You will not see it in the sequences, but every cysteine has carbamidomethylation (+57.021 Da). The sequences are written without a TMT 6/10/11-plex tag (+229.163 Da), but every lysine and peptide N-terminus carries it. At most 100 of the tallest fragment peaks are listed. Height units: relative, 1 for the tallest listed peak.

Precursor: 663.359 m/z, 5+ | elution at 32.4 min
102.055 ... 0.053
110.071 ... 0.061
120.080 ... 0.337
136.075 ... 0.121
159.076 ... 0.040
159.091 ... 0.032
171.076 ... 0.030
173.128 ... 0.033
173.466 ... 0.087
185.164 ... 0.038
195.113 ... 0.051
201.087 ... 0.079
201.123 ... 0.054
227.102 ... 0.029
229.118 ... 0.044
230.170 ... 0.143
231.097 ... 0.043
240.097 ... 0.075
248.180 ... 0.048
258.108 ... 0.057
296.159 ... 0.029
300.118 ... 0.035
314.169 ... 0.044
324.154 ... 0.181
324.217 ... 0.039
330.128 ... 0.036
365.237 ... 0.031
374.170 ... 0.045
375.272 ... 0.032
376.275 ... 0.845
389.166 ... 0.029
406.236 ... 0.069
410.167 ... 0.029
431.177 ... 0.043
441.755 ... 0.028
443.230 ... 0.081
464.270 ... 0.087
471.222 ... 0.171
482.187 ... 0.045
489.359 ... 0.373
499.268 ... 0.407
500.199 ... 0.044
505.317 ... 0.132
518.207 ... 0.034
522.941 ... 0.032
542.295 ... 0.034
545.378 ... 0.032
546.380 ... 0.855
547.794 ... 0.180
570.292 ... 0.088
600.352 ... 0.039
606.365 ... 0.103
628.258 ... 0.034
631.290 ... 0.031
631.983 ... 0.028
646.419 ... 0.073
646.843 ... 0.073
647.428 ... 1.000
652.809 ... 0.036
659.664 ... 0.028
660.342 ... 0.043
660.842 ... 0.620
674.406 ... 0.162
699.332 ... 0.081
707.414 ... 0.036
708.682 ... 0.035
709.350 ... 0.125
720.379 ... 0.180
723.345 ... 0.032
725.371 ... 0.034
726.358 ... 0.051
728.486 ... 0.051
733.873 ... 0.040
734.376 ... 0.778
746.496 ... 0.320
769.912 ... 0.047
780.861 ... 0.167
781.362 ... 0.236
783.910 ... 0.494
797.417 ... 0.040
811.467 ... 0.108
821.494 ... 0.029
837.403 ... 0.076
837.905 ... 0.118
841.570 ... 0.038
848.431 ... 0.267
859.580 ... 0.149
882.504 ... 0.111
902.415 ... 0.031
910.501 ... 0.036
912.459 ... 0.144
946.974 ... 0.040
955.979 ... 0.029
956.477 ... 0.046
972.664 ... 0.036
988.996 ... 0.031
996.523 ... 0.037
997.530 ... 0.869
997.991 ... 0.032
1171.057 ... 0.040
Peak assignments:
y(1) +K: 376.275
y(2) +I: 489.359
y(3) +G: 546.380
y(4) +T: 647.428
y(4) 2+: 324.217
y(5) +V: 746.496
y(6) +L: 859.580
y(7) +I: 972.664
b(2) +YA: 464.270
b(4) +PI: 674.406
b(5) +H: 811.467
b(5) 2+: 406.236
b(6) +A: 882.504
b(6) 2+: 441.755
b(7) +D: 997.530
b(7) 2+: 499.268
b(8) 2+ +P: 547.794
b(10) 2+ +PE: 660.842
b(11) 2+ +F: 734.376
b(12) 2+ +V: 783.910
b(13) 2+ +E: 848.431
b(14) 2+ +Q: 912.459
b(15) 2+ +S: 955.979
b(19) 2+: 1171.057
y(5)-H2O: 728.486
y(6)-H2O: 841.570
b(11)-H2O 2+: 725.371
b(15)-H2O 2+: 946.974
b(16)-NH3 2+: 997.991
a(1): 365.237
int. TG: 159.076
int. VT-CO: 173.128
int. PP: 195.113
int. EA: 201.087
int. VT: 201.123
int. PE: 227.102
int. VE: 229.118
int. TE: 231.097
int. EQ-H2O: 240.097
int. EQ: 258.108
int. AEI-H2O: 296.159
int. AEI: 314.169
int. PPE: 324.154
int. EAE: 330.128
int. PEF: 374.170
int. STEA: 389.166
int. TEAE: 431.177
int. PPEF: 471.222
int. PPEFV: 570.292
int. PPEFVE: 699.332
imm(E): 102.055
imm(H): 110.071
imm(F): 120.080
imm(Y): 136.075
tag ion: 230.170
b(15) 2+ M+1: 956.477
Sequence: YAPIHADPPEFVEQSTEAEILVTGIK - 0.99
Formula: C146[13C]8H240N32[15N]2O46; Bonds covered: 19 of 25; Source protein: ATP synthase subunit beta (CTHT_0006240, G0RYC9); Organism: Chaetomium thermophilum; Order not shown by the fragments: Y1-A2, P3-I4, P9-E10, T16-E19

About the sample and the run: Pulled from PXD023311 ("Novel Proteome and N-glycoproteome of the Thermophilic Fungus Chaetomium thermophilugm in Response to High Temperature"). In terms of species, the sample is from Thermochaetoides thermophila. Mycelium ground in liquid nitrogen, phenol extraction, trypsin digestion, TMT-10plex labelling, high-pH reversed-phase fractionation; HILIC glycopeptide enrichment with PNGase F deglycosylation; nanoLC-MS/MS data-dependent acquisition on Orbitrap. The sample: strain: CGMCC 3.17990; material: mycelium; medium: CCM medium; time: 3 days growth; temperature: 30, 50 and 55 °C mixed in one TMT set; fraction: 13. Protease used: trypsin. MS instrument: Q Exactive Plus | fragmentation: HCD.